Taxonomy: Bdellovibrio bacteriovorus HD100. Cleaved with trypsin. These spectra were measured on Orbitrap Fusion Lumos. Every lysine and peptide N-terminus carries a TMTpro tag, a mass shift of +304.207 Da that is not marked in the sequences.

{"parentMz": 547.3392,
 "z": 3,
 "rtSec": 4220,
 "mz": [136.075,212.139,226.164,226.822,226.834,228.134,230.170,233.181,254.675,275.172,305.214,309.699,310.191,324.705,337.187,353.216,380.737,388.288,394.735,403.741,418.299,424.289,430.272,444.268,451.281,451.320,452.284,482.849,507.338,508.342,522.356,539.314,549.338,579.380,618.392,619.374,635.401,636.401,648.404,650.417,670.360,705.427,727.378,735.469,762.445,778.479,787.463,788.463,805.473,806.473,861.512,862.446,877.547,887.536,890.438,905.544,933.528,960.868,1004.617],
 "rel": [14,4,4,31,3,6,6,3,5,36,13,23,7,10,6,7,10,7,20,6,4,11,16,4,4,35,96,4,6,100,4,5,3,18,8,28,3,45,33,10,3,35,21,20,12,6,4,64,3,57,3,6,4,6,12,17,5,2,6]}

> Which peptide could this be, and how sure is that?
FPVGTVVQGK (99%)

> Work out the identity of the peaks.
mz,ion
226.164,y1^2
228.134,internal-VQ
254.675,y2^2
305.214,tag ion
310.191,y3-17^2
424.289,a1
451.320,y1
452.284,b1
508.342,y2
549.338,b2
618.392,y3-18
619.374,y3-17
636.401,y3
648.404,b3
705.427,b4
735.469,y4
778.479,a5
788.463,b5-18
806.473,b5
877.547,a6
887.536,b6-18
905.544,b6
1004.617,b7
Looks chimeric with: FSMGYVAGAK/3 at m/z 546.98, with y2 522.356, b2 539.314, y3 579.380, y4 650.417, b3 670.360, b4 727.378, b5 890.438